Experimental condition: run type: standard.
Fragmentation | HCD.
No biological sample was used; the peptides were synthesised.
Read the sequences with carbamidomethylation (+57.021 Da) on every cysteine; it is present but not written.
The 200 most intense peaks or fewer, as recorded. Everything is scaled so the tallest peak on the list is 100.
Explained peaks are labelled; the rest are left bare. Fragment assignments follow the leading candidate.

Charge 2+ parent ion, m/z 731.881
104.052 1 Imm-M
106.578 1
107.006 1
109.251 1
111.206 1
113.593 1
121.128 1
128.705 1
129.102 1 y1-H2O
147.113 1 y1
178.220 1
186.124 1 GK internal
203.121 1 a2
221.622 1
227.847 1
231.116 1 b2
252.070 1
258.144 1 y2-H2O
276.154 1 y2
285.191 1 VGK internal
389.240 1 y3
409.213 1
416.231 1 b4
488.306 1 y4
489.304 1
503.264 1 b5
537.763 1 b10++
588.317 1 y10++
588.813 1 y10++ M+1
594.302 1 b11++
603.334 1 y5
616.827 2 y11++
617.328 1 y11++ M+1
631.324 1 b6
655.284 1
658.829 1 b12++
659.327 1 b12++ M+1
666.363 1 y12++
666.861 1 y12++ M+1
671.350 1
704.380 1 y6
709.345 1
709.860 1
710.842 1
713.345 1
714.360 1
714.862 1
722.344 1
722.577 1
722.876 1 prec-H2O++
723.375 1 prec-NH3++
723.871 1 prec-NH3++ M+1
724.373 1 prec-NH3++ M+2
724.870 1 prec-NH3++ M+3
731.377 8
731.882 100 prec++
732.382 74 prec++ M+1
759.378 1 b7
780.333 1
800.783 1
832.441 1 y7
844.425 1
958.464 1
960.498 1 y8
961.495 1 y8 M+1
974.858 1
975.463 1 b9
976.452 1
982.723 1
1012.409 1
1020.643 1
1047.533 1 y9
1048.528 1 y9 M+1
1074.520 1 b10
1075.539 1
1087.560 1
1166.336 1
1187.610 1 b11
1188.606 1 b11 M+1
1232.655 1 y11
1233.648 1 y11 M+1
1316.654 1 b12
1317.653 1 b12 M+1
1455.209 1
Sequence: MVGKSQQTDVIEK, 99%
PTMs: none | Bond coverage: 12 of 12 | Order not shown by the fragments: none